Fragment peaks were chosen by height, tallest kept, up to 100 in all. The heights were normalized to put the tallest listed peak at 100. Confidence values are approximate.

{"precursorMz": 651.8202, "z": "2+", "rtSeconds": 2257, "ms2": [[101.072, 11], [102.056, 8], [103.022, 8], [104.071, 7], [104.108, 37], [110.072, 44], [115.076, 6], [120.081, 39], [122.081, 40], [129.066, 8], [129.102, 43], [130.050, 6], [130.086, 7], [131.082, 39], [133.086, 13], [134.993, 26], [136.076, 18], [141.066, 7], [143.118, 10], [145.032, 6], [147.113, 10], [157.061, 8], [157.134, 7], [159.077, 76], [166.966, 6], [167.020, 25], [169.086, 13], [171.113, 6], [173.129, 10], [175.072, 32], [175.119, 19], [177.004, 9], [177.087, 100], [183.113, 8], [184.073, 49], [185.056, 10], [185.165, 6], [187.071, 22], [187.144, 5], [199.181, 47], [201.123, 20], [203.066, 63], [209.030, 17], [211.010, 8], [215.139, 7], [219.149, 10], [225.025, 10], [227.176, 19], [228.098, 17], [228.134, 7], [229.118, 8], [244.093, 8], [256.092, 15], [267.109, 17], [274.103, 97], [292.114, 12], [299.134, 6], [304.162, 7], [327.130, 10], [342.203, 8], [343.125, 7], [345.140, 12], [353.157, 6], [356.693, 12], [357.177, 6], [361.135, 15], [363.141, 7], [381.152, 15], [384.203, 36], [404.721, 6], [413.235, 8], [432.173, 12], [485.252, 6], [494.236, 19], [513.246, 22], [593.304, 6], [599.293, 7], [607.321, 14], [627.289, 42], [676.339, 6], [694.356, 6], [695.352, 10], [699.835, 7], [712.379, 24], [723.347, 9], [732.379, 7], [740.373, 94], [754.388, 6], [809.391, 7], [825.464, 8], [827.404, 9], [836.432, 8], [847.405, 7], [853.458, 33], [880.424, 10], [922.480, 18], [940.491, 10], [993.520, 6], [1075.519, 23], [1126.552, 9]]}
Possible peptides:
#1 FVHENLLSADSA [0.99]
PTMs: none
Precursor error: +0.5 ppm
Backbone bonds with an ion: 8 of 11
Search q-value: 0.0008
Neutral mass: 1301.626 Da
Fragment matches: 177.09 (y2) | 292.11 (y3) | 384.20 (b3) | 513.25 (b4) | 627.29 (b5) | 740.37 (b6) | 853.46 (b7) | 940.49 (b8) | 1126.55 (b10) | 159.08 (y2-H2O) | 274.10 (y3-H2O) | 345.14 (y4-H2O) | 432.17 (y5-H2O) | 723.35 (b6-NH3) | 836.43 (b7-NH3) | 922.48 (b8-H2O) | 993.52 (b9-H2O) | 219.15 (a2) | 485.25 (a4) | 599.29 (a5) | 712.38 (a6) | 825.46 (a7) | 357.18 (int(ENL)) | 361.14 (int(SADS)) | 363.14 (int(HEN-H2O)) | 381.15 (int(HEN)) | 494.24 (int(HENL)) | 102.06 (immonium E) | 110.07 (immonium H) | 120.08 (immonium F)

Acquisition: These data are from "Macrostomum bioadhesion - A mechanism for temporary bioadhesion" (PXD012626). Sample: Macrostomum lignano. The sample: strain: DV1. The digestion used trypsin. The spectra come from Q Exactive, and fragmentation was by HCD.